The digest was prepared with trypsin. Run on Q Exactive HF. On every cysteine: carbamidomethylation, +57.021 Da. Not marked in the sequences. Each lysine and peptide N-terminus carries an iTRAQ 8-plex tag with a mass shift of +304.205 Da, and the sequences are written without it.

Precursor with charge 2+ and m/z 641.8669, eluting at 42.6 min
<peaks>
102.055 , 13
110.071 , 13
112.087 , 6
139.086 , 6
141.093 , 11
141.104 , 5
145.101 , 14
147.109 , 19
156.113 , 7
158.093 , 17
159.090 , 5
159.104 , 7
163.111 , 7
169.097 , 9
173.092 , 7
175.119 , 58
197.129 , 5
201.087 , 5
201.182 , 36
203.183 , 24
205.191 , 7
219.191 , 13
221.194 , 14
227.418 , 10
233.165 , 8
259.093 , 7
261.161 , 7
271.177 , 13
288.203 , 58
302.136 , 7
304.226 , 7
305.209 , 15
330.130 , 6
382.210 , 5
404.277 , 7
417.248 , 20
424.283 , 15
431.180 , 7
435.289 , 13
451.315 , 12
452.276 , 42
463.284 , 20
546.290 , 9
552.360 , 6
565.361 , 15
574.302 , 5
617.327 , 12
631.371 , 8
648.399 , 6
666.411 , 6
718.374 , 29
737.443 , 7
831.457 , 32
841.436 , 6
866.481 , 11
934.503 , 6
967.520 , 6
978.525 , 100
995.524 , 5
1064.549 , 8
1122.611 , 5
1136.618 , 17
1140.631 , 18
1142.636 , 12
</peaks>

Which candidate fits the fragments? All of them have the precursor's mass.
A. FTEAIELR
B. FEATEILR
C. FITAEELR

FITAEELR (C). How many b and y ions does each candidate match? 7 for A, 6 for B and 13 for C.

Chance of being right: 0.99
Marked peaks:
175.12  y(1)
288.20  y(2)
417.25  y(3)
546.29  y(4)
617.33  y(5)
718.37  y(6)
831.46  y(7)
452.28  b(1)
565.36  b(2)
666.41  b(3)
737.44  b(4)
866.48  b(5)
995.52  b(6)
158.09  y(1)-NH3
271.18  y(2)-NH3
648.40  b(3)-H2O
424.28  a(1)
302.14  int(TAE)
330.13  int(AEE)
431.18  int(TAEE)
102.06  immonium E
112.09  immonium R-NH3